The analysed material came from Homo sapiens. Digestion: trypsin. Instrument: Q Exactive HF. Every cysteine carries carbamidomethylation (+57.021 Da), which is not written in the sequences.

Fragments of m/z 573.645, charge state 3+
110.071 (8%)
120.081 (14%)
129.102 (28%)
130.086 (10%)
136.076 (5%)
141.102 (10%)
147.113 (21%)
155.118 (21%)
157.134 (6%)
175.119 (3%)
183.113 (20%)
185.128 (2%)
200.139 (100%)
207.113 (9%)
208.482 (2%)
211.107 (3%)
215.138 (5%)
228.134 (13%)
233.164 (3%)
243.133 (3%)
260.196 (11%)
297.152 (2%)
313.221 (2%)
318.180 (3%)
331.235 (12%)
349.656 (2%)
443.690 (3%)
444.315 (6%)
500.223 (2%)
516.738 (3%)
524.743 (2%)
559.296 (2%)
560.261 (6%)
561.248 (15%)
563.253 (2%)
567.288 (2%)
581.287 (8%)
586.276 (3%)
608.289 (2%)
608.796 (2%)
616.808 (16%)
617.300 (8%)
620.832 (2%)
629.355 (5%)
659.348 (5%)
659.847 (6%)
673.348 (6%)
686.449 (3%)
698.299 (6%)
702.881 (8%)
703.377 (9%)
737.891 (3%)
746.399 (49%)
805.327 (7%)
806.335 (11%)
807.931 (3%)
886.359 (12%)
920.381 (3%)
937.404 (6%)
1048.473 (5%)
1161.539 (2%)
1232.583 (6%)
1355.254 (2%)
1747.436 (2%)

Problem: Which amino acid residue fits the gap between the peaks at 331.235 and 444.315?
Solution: The step is 113.080; leucine or isoleucine (L/I) has residue mass 113.084 and matches it.

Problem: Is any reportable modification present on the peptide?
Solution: No, none to report.

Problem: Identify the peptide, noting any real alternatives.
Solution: {"NISFGRDQDNKIAIK": "99%"}

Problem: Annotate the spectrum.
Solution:
a_2	200.14
y_13^2+	746.40
y_1-H2O	129.10
y_1	147.11
imm(F)	120.08
b_2	228.13
y_3	331.24
y_2	260.20
y_1-NH3	130.09
y_12^2+ iso1	703.38
y_12^2+	702.88
y_4	444.32
int(IA-CO)	157.13
y_11^2+	629.36
y_13-NH3^2+	737.89
b_2-NH3	211.11
y_6	686.45
y_11-NH3^2+	620.83
int(IA)	185.13
b_3-H2O	297.15
y_3-H2O	313.22

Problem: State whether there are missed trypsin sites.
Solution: Missed cleavage count: 2; located after R6 and K11.

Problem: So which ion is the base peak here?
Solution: m/z 200.139: a_2, the first 2 residues (NI), charge 1+, minus CO.

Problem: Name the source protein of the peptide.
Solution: Catenin delta-1 (CTNND1, O60716), residues 434 to 448.